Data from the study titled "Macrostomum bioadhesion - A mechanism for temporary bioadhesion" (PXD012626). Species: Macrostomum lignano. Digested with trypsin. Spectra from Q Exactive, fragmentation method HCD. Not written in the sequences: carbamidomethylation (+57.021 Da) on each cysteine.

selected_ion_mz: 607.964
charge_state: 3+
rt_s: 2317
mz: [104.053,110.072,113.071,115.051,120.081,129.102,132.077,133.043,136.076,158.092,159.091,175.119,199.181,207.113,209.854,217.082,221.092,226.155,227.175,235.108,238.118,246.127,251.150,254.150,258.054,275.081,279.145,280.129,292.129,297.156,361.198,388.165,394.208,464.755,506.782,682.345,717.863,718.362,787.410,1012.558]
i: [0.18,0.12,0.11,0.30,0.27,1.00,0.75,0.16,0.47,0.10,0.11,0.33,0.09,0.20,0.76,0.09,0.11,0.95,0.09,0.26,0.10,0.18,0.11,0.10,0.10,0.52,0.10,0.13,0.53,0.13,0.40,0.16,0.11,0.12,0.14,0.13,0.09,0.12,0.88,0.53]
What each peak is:
| m/z | ion |
|---|---|
| 175.12 | y1 +R |
| 361.20 | y2 +W |
| 787.41 | y6 |
| 394.21 | y6(2+) |
| 1012.56 | y8 +PK |
| 506.78 | y8(2+) |
| 682.35 | y11(2+) +YGM |
| 717.86 | y12(2+) +A |
| 275.08 | b2 +NC |
| 388.17 | b3 +L |
| 158.09 | y1-17 |
| 258.05 | b2-17 |
| 292.13 | int. AYG |
| 104.05 | imm. M |
| 133.04 | imm. C(cam) |
| 136.08 | imm. Y |
| 159.09 | imm. W |
| 718.36 | y12(2+) M+1 |
Hits:
* NCLAYGMPKPTVEWR 0.99
PTMs: only the fixed ones
Share of listed intensity explained: 45%
Bonds covered: 7 of 14
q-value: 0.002
Species: Macrostomum lignano
Cleavage: one end was not made by the enzyme